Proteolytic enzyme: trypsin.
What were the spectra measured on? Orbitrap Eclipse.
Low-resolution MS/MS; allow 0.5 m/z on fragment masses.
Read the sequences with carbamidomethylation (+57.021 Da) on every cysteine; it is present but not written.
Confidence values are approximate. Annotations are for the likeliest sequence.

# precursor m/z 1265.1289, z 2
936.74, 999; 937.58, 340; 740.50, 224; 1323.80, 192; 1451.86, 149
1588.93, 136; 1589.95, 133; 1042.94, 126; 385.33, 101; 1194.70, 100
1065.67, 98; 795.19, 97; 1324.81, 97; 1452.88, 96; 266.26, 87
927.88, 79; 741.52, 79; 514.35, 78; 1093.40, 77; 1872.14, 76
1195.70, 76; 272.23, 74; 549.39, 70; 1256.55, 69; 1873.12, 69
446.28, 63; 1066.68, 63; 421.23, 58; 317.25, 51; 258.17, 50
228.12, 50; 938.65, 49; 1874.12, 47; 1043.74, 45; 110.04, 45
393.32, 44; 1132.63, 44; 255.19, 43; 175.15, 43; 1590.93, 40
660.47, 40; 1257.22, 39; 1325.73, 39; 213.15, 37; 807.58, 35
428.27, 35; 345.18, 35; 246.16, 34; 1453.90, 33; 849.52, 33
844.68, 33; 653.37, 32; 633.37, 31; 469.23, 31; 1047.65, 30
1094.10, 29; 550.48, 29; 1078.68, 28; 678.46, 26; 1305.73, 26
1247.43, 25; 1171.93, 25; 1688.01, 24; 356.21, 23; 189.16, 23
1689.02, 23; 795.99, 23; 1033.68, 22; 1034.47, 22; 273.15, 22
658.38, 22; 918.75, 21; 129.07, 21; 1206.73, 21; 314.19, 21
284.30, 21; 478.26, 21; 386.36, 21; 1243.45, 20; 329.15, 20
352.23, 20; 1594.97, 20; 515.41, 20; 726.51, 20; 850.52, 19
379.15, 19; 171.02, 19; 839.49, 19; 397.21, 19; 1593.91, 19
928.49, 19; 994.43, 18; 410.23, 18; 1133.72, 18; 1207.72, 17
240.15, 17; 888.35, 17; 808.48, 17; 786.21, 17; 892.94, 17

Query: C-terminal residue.
That is arginine (R).

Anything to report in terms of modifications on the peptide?
The answer is no.

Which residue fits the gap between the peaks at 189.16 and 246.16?
The match is glycine (G): gap 57.00, residue mass 57.02.

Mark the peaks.
175.15  y1 +R
272.23  y2 +P
385.33  y3 +L
514.35  y4 +E
740.50  y6 +PE
839.49  y7 +V
1065.67  y9 +EP
1194.70  y10 +E
1323.80  y11 +E
1451.86  y12 +K
1588.93  y13 +H
795.19  y13 2+
1688.01  y14 +V
844.68  y14 2+
1872.14  y16 +PS
1042.94  y18 2+ +PD
189.16  b2 +ST
246.16  b3 +G
345.18  b4 +V
446.28  b5 +T
658.38  b7 +PD
1078.68  b11
1206.73  b12 +K
1593.91  b15 +EEE
255.19  y2-NH3
1047.65  y9-H2O
1305.73  y11-H2O
228.12  b3-H2O
428.27  b5-H2O
317.25  a4
936.74  y8 or y16 2+
110.04  immonium H
386.36  y3 isotope
741.52  y6 isotope
1066.68  y9 isotope
1195.70  y10 isotope
1207.72  b12 isotope
1324.81  y11 isotope
1452.88  y12 isotope
1589.95  y13 isotope
1594.97  b15 isotope
1689.02  y14 isotope
1873.12  y16 isotope

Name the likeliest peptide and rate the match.
STGVTPDPSVHKEEEPVPEELPR - almost certain, 99%

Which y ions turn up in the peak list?
y1, y2, y3, y4, y6, y7, y9, y10, y11, y12, y13, y14, y16 and y18.

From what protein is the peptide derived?
Uncharacterized protein (TGME49_234250, S8ETW5), residues 387 to 409.

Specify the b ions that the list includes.
b2, b3, b4, b5, b7, b11, b12 and b15.